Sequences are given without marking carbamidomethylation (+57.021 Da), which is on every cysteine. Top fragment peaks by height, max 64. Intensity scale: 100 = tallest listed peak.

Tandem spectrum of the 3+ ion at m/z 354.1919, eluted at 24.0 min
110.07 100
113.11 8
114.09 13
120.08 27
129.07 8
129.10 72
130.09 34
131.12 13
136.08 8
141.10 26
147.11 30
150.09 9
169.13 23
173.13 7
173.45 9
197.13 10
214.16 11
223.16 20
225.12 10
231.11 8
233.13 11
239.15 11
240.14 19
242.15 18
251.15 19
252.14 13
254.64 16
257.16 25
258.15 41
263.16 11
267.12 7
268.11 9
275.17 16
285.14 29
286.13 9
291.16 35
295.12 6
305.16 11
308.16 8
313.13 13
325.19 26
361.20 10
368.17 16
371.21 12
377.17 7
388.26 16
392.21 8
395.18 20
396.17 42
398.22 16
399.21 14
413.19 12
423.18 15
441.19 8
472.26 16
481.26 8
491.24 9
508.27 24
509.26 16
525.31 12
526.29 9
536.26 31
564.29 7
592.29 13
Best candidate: M[+15.9949]LQFHIQK (firm)
Mods: oxidation on M1
Precursor error: +0.3 ppm
Matched intensity: 40%
Bond coverage: 4 of 7
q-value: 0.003
Source protein: Glucose-1-phosphate adenylyltransferase (glgC, Q8RF63)
Residues: 141-148
Precursor neutral mass: 1059.554 Da
Assigned peaks:
110.07 immonium H
129.10 y1-H2O
258.15 y2-NH3
130.09 y1-NH3
147.11 y1
120.08 immonium F
325.19 b3-CH4SO
398.22 int FHI
472.26 b4-CH4SO
388.26 y3
275.17 y2
525.31 y4
413.19 int QFH
263.16 y4++
233.13 a2
197.13 b2-CH4SO
392.21 y6-NH3++

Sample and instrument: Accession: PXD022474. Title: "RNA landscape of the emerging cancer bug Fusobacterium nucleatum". The analysed material came from Fusobacterium nucleatum subsp. nucleatum ATCC 23726. Recorded for this sample: strain: ATCC 23726. The peptides come from proteins digested with trypsin. Spectra were recorded on Orbitrap Fusion using HCD fragmentation.